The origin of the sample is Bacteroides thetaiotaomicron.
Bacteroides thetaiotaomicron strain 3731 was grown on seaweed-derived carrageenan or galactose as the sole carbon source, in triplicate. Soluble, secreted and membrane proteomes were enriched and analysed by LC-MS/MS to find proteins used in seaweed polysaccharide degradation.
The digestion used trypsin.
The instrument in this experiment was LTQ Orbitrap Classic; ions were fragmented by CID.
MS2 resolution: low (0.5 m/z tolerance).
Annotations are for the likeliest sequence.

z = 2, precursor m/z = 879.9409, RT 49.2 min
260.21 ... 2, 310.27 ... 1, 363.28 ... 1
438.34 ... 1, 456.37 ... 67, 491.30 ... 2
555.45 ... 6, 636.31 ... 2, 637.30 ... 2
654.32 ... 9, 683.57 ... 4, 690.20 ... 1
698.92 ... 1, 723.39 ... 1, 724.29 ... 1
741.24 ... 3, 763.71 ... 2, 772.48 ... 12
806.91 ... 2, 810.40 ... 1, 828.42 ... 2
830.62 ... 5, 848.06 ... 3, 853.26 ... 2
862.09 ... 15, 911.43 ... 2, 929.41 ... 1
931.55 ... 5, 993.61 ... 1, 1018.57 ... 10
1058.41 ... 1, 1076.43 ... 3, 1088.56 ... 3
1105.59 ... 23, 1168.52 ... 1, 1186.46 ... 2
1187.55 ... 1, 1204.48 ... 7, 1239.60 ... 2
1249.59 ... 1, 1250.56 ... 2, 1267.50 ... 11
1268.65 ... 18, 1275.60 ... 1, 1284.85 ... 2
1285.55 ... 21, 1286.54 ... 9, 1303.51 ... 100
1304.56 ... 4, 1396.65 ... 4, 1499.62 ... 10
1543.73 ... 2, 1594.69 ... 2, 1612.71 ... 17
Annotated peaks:
260.21 y2 +LK
456.37 y4 +PV
555.45 y5 +V
683.57 y6 +Q
830.62 y7 +M[Oxidation]
931.55 y8 +T
1018.57 y9 +S
1105.59 y10 +S
1268.65 y11 +Y
1396.65 y12 +Q
1543.73 y13 +F
772.48 y13^2+
654.32 b5
741.24 b6 +S
929.41 b8 +ST
1076.43 b9 +M[Oxidation]
1204.48 b10 +Q
1303.51 b11 +V
1499.62 b13 +PV
1612.71 b14 +L
1088.56 y10-NH3
1250.56 y11-H2O
636.31 b5-H2O
637.30 b5-NH3
911.43 b8-H2O
1058.41 b9-H2O
1186.46 b10-H2O
1285.55 b11-H2O
1304.56 b11 isotope
Rank 1: SQFQYSSTM[Oxidation]QVPVLK (0.99)
Chemical formula: C78H123N19O25S
Monoisotopic mass: 1757.8658 Da
Bonds covered: 12 of 14
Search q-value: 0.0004
Protein's organism: Bacteroides thetaiotaomicron